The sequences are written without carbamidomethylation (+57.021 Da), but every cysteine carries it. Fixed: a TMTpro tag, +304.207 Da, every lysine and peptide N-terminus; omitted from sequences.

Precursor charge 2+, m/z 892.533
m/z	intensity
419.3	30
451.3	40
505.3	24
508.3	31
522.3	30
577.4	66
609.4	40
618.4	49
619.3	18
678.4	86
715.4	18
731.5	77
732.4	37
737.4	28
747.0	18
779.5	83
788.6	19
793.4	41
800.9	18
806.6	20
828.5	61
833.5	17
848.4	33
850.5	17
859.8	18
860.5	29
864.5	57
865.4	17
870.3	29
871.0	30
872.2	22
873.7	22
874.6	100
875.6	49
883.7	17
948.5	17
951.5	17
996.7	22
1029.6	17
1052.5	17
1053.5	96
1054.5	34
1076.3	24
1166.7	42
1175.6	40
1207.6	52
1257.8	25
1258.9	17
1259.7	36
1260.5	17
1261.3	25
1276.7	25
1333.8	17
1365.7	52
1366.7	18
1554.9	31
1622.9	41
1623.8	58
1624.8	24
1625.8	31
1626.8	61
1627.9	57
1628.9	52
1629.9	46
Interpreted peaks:
451.3	y1+
508.3	y2+
609.4	y3+
996.7	y6+
1053.5	y7+
1166.7	y8+
505.3	b2+
618.4	b3+
731.5	b4+
788.6	b5+
948.5	b6+
1175.6	b8+
1276.7	b9+
1333.8	b10+
1259.7	b9-NH3+
883.7	precursor-H2O++
619.3	b3+ M+1
732.4	b4+ M+1
1054.5	y7+ M+1
1260.5	b9-NH3+ M+1
Candidate sequences:
* SLLIGCQVTGK: secure
Modified residues: only the fixed ones | Formula: C66[13C]14H140N16[15N]4O22S | Cleavages seen: 8 of 10 | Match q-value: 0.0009 | Protein match: ATP-sensitive inward rectifier potassium channel 10 (KCNJ10, P78508) | Organism: Homo sapiens | Measured neutral mass: 1783.051 Da | Order taken from the database: S1-L2, Q7-V8

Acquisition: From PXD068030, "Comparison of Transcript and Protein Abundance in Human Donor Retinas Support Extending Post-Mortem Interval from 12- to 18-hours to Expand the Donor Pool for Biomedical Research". The biological material was derived from Homo sapiens. Conditions of this sample: material: retina (macular punch inferior to fovea); mixed in multiplex: post-mortem interval 12 h and 18 h, 7 donors; fraction: high pH fraction 33% acetonitrile. enzyme=trypsin. Acquisition details: instrument Orbitrap Eclipse, fragmentation CID. Fragment m/z values are accurate only to about 0.5.